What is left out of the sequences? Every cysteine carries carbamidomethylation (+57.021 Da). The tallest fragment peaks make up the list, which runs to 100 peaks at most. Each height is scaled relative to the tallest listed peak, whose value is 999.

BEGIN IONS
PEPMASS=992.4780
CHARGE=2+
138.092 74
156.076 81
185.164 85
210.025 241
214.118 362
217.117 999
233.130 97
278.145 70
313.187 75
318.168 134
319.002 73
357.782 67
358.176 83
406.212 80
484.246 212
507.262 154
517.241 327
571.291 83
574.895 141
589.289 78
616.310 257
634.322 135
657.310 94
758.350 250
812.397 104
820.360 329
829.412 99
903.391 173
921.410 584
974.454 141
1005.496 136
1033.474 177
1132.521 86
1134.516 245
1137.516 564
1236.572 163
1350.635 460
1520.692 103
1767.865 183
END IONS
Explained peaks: 217.117 -> y2, 318.168 -> y3, 974.454 -> y9, 1137.516 -> y10, 1236.572 -> y11, 1350.635 -> y12, 214.118 -> b3, 634.322 -> b7, 1767.865 -> b17, 517.241 -> b6-H2O, 616.310 -> b7-H2O, 829.412 -> b9-H2O, 313.187 -> VNV internal
Possible identities: {"GGVYGTVNVYGDFSHLTPT": 0.90}
Modified residues: none
Elemental formula: C90H130N22O29
Calculated monoisotopic mass: 1982.9374 Da
Precursor error: +2.0 ppm
Explained intensity: 50%
Bonds covered: 7 of 18
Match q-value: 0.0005
Protein: RagB/SusD domain protein (Fjoh_0404, A5FMX2)
Protein positions: 313-331

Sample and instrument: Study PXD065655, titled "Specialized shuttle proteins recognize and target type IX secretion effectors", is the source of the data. organism=Flavobacterium johnsoniae. Sample conditions: strain: CJ1827 (streptomycin-resistant derivative of ATCC 17061); material: cell lysate; medium: Casitone Yeast Extract (CYE); extract: anti-GFP co-immunoprecipitation after DSSO cross-linking. Digestion protease: trypsin. MS instrument: Q Exactive Plus. Peaks come from MaxQuant's processed lists, in which most multiply charged fragments are given as 1+.